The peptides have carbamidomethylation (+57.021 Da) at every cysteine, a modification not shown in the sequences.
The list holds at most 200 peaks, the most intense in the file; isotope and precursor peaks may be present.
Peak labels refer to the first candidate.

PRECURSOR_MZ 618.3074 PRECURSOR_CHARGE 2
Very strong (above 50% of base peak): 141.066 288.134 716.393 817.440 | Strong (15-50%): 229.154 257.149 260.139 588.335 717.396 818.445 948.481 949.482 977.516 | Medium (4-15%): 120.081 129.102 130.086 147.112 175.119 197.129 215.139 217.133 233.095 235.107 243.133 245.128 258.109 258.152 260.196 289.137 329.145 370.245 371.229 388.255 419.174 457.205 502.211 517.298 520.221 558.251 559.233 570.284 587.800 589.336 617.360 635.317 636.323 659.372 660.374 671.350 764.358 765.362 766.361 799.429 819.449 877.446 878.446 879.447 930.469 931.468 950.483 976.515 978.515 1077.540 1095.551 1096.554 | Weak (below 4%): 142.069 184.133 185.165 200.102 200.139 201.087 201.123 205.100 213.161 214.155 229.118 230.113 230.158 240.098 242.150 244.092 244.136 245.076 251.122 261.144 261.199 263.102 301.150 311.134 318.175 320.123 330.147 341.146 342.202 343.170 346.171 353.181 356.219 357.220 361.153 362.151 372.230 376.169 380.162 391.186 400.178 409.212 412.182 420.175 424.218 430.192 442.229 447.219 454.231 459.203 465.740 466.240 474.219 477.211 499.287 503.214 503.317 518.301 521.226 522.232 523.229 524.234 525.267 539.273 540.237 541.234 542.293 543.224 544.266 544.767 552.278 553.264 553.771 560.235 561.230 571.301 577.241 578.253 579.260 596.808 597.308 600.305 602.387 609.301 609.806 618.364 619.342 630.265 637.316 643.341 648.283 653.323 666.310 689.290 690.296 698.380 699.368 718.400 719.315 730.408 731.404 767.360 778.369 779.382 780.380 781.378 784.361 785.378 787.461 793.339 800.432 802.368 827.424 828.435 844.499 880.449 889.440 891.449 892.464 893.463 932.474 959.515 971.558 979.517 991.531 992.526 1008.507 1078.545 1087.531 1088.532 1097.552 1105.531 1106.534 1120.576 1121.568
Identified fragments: y1 = 147.112, y2 = 260.196, y3 = 388.255, y4 = 517.298, y5 = 588.335, y6 = 659.372, y7 = 716.393, y8 = 817.440, y9 = 948.481, y10 = 1095.551, b1 = 141.066, b2 = 288.134, b3 = 419.174, b4 = 520.221, b5 = 577.241, b6 = 648.283, b7 = 719.315, y1-H2O = 129.102, y1-NH3 = 130.086, y3-H2O = 370.245, y3-NH3 = 371.229, y4-H2O = 499.287, y7-H2O = 698.380, y7-NH3 = 699.368, y8-H2O = 799.429, y9-H2O = 930.469, y9-H2O 2+ = 465.740, y10-H2O = 1077.540, y10-H2O 2+ = 539.273, b4-H2O = 502.211, b5-H2O = 559.233, b6-H2O = 630.265, a2 = 260.139, p-H2O 2+ = 609.301, internal GAA = 200.102, internal AE = 201.087, internal MT-CO = 205.100, internal QI-CO = 214.155, internal TGA = 230.113, internal MT = 233.095, internal EQ-H2O = 240.098, internal QI = 242.150, internal EQ = 258.109, internal TGAA = 301.150, internal AEQ-H2O = 311.134, internal AEQ = 329.145, internal MTGA = 361.153, internal FMT-H2O = 362.151, internal FMT = 380.162, internal AEQI = 442.229, F immonium = 120.081, b1 isotope = 142.069, a2 isotope = 261.144, y2 isotope = 261.199, b2 isotope = 289.137, internal AEQ isotope = 330.147, y3-NH3 isotope = 372.230, b3 isotope = 420.175, y9-H2O 2+ isotope = 466.240, b4-H2O isotope = 503.214, y4 isotope = 518.301, b4 isotope = 521.226, b5-H2O isotope = 560.235, y5 isotope = 589.336, p-H2O 2+ isotope = 609.806, y6 isotope = 660.374, y7 isotope = 717.396, y7 2nd isotope = 718.400, y8-H2O isotope = 800.432, y8 isotope = 818.445, y8 2nd isotope = 819.449, y9-H2O isotope = 931.468, y9-H2O 2nd isotope = 932.474, y9 isotope = 949.482, y9 2nd isotope = 950.483, y10-H2O isotope = 1078.545, y10 isotope = 1096.554, y10 2nd isotope = 1097.552
Ranked matches:
  [Carbamyl]-PFMTGAAEQIK, 99%
Calculated mass: 1234.6016 Da
Precursor error: -1.1 ppm
Cleavages seen: 10 of 10
Neutral mass: 1234.600 Da

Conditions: Species: Homo sapiens. Conditions of this sample: run type: fraction series; strain: HEK293; material: cells; fraction: 04. Protein digestion was performed with trypsin. Fragmentation mode: HCD.